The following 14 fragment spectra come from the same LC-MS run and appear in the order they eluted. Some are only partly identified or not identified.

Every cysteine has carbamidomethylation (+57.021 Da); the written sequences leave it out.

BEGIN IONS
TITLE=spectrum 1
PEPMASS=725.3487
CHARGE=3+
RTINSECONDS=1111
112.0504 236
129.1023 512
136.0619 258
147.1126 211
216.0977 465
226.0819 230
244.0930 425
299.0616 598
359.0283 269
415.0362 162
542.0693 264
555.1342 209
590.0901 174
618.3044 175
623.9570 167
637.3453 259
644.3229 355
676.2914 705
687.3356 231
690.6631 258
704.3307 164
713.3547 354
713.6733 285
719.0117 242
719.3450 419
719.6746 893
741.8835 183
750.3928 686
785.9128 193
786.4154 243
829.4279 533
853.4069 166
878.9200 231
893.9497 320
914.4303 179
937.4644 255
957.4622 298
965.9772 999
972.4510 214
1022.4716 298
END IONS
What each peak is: 637.3453 -> y10^2+, 750.3928 -> y12^2+, 785.9128 -> y13^2+, 829.4279 -> y14^2+, 893.9497 -> y15^2+, 937.4644 -> y16^2+, 965.9772 -> y17^2+, 644.3229 -> y17^3+, 687.3356 -> y18^3+, 244.0930 -> b2, 741.8835 -> y12-17^2+, 957.4622 -> y17-17^2+, 226.0819 -> b2-18, 216.0977 -> a2, 719.3450 -> precursor-18^3+, 719.6746 -> precursor-17^3+, 786.4154 -> y13^2+ isotope
Suggested sequence: NEGSESAPEGQAQQR[+14.0157]RPYR (15%) / NEGSESAPEGQAQQRR[+14.0157]PYR (15%)
These differ only in where the modification sits.

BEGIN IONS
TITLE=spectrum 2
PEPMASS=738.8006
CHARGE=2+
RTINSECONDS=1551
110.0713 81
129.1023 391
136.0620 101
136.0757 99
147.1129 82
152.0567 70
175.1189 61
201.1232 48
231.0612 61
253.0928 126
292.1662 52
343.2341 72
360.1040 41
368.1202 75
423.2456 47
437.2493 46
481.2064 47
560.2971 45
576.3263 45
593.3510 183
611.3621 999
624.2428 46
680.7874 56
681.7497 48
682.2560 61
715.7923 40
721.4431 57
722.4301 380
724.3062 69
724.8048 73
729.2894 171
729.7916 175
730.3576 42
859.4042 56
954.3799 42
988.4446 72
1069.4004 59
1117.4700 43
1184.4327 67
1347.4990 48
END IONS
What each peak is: 147.1129 -> y1, 343.2341 -> y3, 730.3576 -> y6, 859.4042 -> y7, 988.4446 -> y8, 231.0612 -> b2, 360.1040 -> b3, 129.1023 -> y1-18, 729.7916 -> precursor-18^2+
Suggested sequence: DDEEEEEEEPVK (90%)

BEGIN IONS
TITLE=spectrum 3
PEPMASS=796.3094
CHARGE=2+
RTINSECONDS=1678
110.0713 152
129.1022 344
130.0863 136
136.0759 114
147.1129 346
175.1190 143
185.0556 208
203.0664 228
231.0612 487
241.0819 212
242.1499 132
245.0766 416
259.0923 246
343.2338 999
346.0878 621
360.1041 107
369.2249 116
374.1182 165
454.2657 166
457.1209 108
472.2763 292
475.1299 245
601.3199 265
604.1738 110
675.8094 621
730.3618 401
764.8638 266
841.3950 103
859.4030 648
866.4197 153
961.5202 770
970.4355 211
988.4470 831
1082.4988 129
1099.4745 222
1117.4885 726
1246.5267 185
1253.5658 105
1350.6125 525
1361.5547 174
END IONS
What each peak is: 147.1129 -> y1, 343.2338 -> y3, 472.2763 -> y4, 601.3199 -> y5, 730.3618 -> y6, 859.4030 -> y7, 988.4470 -> y8, 1117.4885 -> y9, 1246.5267 -> y10, 1361.5547 -> y11, 231.0612 -> b2, 346.0878 -> b3, 475.1299 -> b4, 604.1738 -> b5, 129.1022 -> y1-18, 130.0863 -> y1-17, 454.2657 -> y4-18, 841.3950 -> y7-18, 970.4355 -> y8-18, 1099.4745 -> y9-18, 457.1209 -> b4-18, 203.0664 -> a2, 241.0819 -> EE-18 internal, 245.0766 -> DE internal, 259.0923 -> EE internal, 360.1041 -> DDE internal, 374.1182 -> DEE internal
Suggested sequence: DDDEEEEEEEPVK (99%)

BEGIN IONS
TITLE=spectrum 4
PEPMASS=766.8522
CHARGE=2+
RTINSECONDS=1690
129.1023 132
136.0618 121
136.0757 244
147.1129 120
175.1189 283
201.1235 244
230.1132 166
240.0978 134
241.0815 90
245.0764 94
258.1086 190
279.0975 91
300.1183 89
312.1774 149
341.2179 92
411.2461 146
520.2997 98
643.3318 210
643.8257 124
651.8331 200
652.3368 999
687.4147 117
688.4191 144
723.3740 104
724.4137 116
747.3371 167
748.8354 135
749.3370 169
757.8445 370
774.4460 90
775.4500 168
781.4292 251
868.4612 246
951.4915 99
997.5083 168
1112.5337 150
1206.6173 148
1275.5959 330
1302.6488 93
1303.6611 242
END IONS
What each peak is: 175.1189 -> y1, 312.1774 -> y2, 411.2461 -> y3, 724.4137 -> y6, 781.4292 -> y7, 868.4612 -> y8, 997.5083 -> y9, 1112.5337 -> y10, 1275.5959 -> y11, 258.1086 -> b2, 240.0978 -> b2-18, 241.0815 -> b2-17, 230.1132 -> a2, 757.8445 -> precursor-18^2+, 201.1235 -> SI internal, 245.0764 -> DE internal, 279.0975 -> YD internal, 136.0757 -> imm Y
Suggested sequence: QEYDESGP[+15.9949]SIVHR (70%)

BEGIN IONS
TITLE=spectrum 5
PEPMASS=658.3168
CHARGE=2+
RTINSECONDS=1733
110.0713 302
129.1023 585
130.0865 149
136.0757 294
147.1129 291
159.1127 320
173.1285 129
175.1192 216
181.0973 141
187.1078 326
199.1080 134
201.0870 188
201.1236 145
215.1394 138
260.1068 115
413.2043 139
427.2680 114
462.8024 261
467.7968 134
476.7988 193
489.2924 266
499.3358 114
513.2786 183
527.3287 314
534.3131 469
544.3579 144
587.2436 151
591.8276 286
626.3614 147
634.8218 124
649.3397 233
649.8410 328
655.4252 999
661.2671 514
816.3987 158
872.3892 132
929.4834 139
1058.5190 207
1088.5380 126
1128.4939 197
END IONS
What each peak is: 147.1129 -> y1, 513.2786 -> y5, 626.3614 -> y6, 129.1023 -> y1-18, 130.0865 -> y1-17, 201.1236 -> y2-17, 110.0713 -> imm H, 136.0757 -> imm Y
Suggested sequence: ET[-18.0106]AENYLGHTAK (15%) / ETAE[-18.0106]NYLGHTAK (10%) / E[-18.0106]TAENYLGHTAK (10%)
These differ only in where the modification sits.

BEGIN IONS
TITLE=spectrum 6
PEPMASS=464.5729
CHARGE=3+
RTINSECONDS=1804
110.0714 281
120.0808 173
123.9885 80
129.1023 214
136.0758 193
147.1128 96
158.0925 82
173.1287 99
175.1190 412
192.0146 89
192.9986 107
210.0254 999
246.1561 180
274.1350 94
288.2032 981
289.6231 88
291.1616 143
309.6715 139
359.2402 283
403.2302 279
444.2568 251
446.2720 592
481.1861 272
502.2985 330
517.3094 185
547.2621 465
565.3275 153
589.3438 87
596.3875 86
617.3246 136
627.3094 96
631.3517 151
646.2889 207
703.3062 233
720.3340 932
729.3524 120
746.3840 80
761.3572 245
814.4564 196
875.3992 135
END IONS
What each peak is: 175.1190 -> y1, 246.1561 -> y2, 359.2402 -> y3, 446.2720 -> y4, 517.3094 -> y5, 631.3517 -> y6, 746.3840 -> y7, 547.2621 -> b4, 274.1350 -> b4^2+, 761.3572 -> b6, 875.3992 -> b7, 158.0925 -> y1-17, 729.3524 -> y7-17, 120.0808 -> imm F
Suggested sequence: FRQDVDNASLAR (99%)

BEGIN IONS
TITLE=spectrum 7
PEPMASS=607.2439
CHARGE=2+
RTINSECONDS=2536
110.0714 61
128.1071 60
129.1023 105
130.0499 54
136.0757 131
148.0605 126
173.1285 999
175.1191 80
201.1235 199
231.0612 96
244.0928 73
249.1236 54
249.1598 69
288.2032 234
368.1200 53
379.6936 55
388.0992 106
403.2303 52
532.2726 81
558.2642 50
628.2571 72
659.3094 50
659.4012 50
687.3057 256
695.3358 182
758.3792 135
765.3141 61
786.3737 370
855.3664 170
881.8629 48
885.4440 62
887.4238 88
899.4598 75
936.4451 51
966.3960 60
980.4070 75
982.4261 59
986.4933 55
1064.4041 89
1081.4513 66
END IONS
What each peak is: 175.1191 -> y1, 288.2032 -> y2, 403.2303 -> y3, 532.2726 -> y4, 695.3358 -> y5, 855.3664 -> y6, 231.0612 -> b2, 966.3960 -> y7-17, 136.0757 -> imm Y
Suggested sequence: N[+0.9840]DQCYEDIR (98%)

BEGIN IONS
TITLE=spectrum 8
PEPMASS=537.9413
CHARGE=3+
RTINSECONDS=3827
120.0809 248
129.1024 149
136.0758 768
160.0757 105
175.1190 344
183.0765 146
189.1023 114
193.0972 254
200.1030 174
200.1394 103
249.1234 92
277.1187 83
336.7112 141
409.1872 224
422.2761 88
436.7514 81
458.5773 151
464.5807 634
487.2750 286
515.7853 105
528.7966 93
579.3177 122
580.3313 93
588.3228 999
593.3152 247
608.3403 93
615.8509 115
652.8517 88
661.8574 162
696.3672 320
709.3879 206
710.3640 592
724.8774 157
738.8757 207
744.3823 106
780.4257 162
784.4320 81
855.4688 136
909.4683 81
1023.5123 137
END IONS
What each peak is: none
Suggested sequence: unidentified

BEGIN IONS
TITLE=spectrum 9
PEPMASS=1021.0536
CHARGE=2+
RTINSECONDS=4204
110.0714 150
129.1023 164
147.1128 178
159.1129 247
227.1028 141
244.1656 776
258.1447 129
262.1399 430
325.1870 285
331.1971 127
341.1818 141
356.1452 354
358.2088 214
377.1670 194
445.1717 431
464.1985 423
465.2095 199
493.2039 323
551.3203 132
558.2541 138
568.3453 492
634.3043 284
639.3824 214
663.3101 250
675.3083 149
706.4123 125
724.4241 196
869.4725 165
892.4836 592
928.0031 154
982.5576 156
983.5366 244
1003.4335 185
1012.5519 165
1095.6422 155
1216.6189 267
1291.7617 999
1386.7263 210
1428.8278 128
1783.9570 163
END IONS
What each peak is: none
Suggested sequence: none found

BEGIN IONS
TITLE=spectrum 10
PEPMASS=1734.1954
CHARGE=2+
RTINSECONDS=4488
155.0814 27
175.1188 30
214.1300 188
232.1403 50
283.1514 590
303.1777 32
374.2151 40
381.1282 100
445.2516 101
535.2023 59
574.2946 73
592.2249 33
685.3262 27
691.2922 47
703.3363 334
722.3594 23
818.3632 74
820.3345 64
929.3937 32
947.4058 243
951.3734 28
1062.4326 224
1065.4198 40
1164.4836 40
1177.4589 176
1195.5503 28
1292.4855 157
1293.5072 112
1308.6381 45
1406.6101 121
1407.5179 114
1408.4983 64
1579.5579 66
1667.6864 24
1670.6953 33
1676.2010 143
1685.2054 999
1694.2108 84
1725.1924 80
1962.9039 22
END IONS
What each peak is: 175.1188 -> y1, 232.1403 -> y2, 303.1777 -> y3, 374.2151 -> y4, 445.2516 -> y5, 574.2946 -> y6, 703.3363 -> y7, 818.3632 -> y8, 947.4058 -> y9, 1062.4326 -> y10, 1177.4589 -> y11, 1292.4855 -> y12, 1407.5179 -> y13, 1579.5579 -> y15, 214.1300 -> b2, 381.1282 -> b3, 535.2023 -> b5, 592.2249 -> b6, 691.2922 -> b7, 820.3345 -> b8, 951.3734 -> b9, 1065.4198 -> b10, 1164.4836 -> b11, 1406.6101 -> b13, 685.3262 -> y7-18, 929.3937 -> y9-18, 283.1514 -> b3-98, 722.3594 -> b8-98, 1195.5503 -> b12-98, 1308.6381 -> b13-98, 1962.9039 -> b19-98, 1685.2054 -> precursor-98^2+, 1725.1924 -> precursor-18^2+, 155.0814 -> PG internal
Suggested sequence: RGS[+79.9663]PGGVEMNVELPQQEGDDDDDEDEEAAAGR (98%)

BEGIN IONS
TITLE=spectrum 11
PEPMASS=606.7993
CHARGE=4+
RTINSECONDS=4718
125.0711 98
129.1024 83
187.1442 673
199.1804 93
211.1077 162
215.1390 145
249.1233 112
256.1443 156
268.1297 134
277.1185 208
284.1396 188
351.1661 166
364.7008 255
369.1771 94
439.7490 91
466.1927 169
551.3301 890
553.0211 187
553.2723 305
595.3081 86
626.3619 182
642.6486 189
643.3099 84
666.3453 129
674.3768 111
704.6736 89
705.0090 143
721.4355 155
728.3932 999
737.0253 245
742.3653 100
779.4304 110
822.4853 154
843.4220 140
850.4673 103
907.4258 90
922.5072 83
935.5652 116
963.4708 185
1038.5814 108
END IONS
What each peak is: 742.3653 -> y6, 907.4258 -> y15^2+, 705.0090 -> y17^3+, 215.1390 -> b2, 129.1024 -> y1-18, 187.1442 -> a2
Suggested sequence: TIPWLEN[+0.9840]RVPENTMHAMQQK (25%) / TIPWLENRVPEN[+0.9840]TMHAMQQK (25%)
These differ only in where the modification sits.

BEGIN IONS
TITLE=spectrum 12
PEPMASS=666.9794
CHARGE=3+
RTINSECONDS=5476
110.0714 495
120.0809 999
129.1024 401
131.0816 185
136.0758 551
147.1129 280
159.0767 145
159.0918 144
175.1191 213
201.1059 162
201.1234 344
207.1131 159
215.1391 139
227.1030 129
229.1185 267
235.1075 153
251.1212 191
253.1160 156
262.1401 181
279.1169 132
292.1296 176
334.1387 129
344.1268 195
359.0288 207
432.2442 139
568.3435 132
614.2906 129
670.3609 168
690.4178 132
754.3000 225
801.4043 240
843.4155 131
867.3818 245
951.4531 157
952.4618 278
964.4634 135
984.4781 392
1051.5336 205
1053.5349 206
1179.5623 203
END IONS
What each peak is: 147.1129 -> y1, 131.0816 -> y2^2+, 984.4781 -> y8, 754.3000 -> b6, 867.3818 -> b7, 129.1024 -> y1-18, 110.0714 -> imm H, 120.0809 -> imm F, 136.0758 -> imm Y
Suggested sequence: MHPDICLFPSNYVYNK selected as M+1 (75%)

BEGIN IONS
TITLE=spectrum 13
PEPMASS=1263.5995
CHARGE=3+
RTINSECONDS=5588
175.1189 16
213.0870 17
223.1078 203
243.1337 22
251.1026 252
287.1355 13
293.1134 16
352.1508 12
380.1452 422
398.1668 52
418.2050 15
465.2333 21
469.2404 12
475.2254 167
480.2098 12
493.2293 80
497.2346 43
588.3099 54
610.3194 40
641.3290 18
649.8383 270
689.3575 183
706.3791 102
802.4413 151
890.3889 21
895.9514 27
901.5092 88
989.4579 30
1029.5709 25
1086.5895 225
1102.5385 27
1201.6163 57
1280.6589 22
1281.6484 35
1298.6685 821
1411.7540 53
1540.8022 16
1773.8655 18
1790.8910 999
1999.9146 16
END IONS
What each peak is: 175.1189 -> y1, 418.2050 -> y3, 475.2254 -> y4, 588.3099 -> y5, 689.3575 -> y6, 802.4413 -> y7, 901.5092 -> y8, 1029.5709 -> y9, 1086.5895 -> y10, 1201.6163 -> y11, 1298.6685 -> y12, 649.8383 -> y12^2+, 1411.7540 -> y13, 706.3791 -> y13^2+, 1540.8022 -> y14, 1790.8910 -> y16, 895.9514 -> y16^2+, 287.1355 -> y2-17, 1280.6589 -> y12-18, 1281.6484 -> y12-17, 641.3290 -> y12-17^2+, 1773.8655 -> y16-17, 213.0870 -> PD internal, 223.1078 -> SY-28 internal, 243.1337 -> LE internal, 251.1026 -> SY internal, 293.1134 -> YE internal, 380.1452 -> SYE internal, 398.1668 -> PDGQ internal, 493.2293 -> SYEL internal, 497.2346 -> PDGQV internal, 610.3194 -> PDGQVI internal
Suggested sequence: ALDFENEM[+15.9949]ATAASSSSLEKSYELPDGQVITIGNER (90%)

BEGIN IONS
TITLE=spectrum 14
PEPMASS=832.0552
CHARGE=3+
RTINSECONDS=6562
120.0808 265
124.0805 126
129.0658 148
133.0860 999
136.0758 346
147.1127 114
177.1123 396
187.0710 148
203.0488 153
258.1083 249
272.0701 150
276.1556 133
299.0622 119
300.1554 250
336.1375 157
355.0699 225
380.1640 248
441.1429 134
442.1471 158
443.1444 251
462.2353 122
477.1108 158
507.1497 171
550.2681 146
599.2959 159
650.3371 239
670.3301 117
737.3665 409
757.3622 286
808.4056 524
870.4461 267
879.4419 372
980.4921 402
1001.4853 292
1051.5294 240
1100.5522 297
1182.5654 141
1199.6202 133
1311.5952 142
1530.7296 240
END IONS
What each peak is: 147.1127 -> y1, 276.1556 -> y2, 650.3371 -> y6, 737.3665 -> y7, 808.4056 -> y8, 879.4419 -> y9, 980.4921 -> y10, 1051.5294 -> y11, 1311.5952 -> b11, 120.0808 -> imm F, 136.0758 -> imm Y
Suggested sequence: LCYVALGFEQ[+0.9840]EMATAASSSSLEK selected as M+1 (65%) / LCYVALGFEQEMATAASSSSLEK selected as M+2 (20%)
Deamidation and a 13C precursor both add about 1 Da.

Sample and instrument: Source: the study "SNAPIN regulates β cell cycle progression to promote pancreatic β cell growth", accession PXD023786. Taxon: Mus musculus. The sample: strain: Min6; material: pancreatic beta cell line cells; treatment: anti-Flag pull-down; extract: Flag immunoprecipitation eluate. The proteins underwent trypsin digestion. Data were collected with HCD fragmentation on Orbitrap Fusion Lumos.